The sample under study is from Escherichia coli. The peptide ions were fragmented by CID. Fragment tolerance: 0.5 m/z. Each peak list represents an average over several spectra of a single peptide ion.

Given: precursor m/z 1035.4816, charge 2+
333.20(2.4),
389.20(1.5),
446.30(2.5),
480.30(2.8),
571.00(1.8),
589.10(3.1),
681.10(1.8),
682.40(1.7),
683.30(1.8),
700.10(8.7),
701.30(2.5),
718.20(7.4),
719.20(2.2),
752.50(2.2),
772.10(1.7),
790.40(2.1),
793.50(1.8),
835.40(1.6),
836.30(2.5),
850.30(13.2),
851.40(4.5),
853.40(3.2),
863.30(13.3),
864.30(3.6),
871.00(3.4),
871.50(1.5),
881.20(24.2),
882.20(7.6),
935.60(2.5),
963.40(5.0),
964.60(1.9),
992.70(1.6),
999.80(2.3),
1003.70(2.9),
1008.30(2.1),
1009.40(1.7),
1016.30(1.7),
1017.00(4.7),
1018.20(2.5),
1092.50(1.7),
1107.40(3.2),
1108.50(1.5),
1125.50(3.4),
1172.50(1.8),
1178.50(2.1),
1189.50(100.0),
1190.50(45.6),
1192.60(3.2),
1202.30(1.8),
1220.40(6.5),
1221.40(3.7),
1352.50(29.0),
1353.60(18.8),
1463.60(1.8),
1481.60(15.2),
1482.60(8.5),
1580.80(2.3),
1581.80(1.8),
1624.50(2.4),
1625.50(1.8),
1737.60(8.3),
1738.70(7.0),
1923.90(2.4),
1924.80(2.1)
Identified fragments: y10 at 1189.50, y10 isotope at 1190.50, y11 at 1352.50, b7 at 881.20, y11 isotope at 1353.60, y12 at 1481.60, b7-H2O at 863.30, y7 at 850.30, b6-H2O at 700.10, y12 isotope at 1482.60, b15 at 1737.60, b7 isotope at 882.20, b6 at 718.20, b15 isotope at 1738.70, b10 at 1220.40, y8 at 963.40, y7 isotope at 851.40, b10 isotope at 1221.40, b7-H2O isotope at 864.30, y14^2 at 871.00, b9 at 1107.40, a7 at 853.40, b5 at 589.10, y15^2 at 935.60, y3 at 446.30, b14 at 1624.50, b16 at 1923.90, y2 at 333.20, y13 at 1580.80, b6 isotope at 719.20, b16 isotope at 1924.80, y8 isotope at 964.60, y10-NH3 at 1172.50, b14 isotope at 1625.50, y12-H2O at 1463.60, y13 isotope at 1581.80, b9 isotope at 1108.50
Candidate: SLEC[Carbamidomethyl]VEYPELGM[Oxidation]EAIWK
Conf.: 99%
Matched intensity: 86%; Protein: Fumarate hydratase class I, aerobic (fumA, P0AC33); Residues: 499-515; Species: Escherichia coli